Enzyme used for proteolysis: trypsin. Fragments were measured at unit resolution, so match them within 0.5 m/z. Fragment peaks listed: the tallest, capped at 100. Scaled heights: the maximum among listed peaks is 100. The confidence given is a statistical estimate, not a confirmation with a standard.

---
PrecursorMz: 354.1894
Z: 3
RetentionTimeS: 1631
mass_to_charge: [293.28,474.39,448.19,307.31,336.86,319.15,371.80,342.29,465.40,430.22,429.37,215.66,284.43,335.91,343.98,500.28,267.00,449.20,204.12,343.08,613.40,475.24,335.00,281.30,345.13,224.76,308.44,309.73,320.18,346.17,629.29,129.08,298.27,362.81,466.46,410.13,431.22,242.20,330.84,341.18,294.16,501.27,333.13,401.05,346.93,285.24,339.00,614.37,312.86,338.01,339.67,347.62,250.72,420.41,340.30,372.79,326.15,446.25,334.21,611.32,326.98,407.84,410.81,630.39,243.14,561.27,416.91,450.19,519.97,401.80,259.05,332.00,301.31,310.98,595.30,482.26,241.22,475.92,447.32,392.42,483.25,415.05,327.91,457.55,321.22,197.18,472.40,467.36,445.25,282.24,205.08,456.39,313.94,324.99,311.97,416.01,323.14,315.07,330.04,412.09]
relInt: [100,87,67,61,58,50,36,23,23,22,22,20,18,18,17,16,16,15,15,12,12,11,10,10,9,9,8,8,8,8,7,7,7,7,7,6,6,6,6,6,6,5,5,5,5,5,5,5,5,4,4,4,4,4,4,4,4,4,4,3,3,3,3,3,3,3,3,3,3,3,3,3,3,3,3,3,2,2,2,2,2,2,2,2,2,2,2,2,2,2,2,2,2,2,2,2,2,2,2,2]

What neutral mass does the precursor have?
1059.546 Da. Working: subtract the proton mass 1.00728 from the m/z, then multiply by 3.

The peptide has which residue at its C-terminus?
K (lysine).

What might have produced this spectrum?
* ELEKELDGK: 95%
* ELEKLEDGK: 5%
These differ by one swap of neighbours.

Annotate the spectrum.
[(204.12, "y2"), (281.30, "y5 2+"), (319.15, "y3"), (371.80, "b6 2+"), (429.37, "b7 2+"), (500.28, "b4"), (501.27, "b4 13C"), (561.27, "y5"), (629.29, "b5"), (630.39, "b5 13C")]